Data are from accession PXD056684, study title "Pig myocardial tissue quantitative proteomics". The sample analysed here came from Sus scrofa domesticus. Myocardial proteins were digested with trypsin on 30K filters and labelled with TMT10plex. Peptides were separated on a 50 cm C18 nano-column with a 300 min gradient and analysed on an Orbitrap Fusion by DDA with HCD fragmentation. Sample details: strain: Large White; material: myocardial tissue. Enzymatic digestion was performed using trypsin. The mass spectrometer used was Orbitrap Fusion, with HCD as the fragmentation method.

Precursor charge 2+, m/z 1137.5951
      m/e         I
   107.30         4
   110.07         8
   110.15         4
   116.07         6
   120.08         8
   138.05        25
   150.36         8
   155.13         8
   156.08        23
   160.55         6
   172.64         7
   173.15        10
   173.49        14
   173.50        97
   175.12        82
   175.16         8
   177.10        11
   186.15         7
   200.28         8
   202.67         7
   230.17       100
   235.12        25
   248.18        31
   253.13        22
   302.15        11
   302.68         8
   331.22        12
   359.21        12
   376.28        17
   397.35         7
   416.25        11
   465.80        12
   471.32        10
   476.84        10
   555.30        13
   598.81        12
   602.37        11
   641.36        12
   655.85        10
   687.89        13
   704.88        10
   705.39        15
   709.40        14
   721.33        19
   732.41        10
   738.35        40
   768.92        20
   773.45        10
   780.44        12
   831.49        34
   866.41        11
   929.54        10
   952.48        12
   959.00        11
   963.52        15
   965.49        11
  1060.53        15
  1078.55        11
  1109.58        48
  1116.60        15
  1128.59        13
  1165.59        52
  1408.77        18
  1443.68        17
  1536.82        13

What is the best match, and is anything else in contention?
[+229.1629]-EK[+229.1629]DYDSLVQPGFFDR (0.99)

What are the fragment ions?
120.08 is imm(F), 175.12 is y1, 230.17 is intact tag, 302.15 is int PGF, 331.22 is a1, 359.21 is b1, 704.88 is b8(2+), 705.39 is b8(2+) 13C, 721.33 is y6-NH3, 738.35 is y6, 768.92 is b9(2+), 831.49 is b3, 866.41 is y7, 965.49 is y8, 1078.55 is y9, 1109.58 is b5, 1128.59 is p-H2O(2+), 1165.59 is y10, 1408.77 is b8, 1443.68 is y12, 1536.82 is b9

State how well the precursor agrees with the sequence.
The deviation from the calculated m/z of 1137.5940 is +1.0 ppm.

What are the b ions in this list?
b1, b3, b5, b8 and b9.

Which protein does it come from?
VWFA domain-containing protein (A0A8D0MCD5), residues 1053 to 1067; number of other genes with the same peptide: 9.

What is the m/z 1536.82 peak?
m/z 1536.82 = b9; the first 9 residues (EKDYDSLVQ), charge 1+.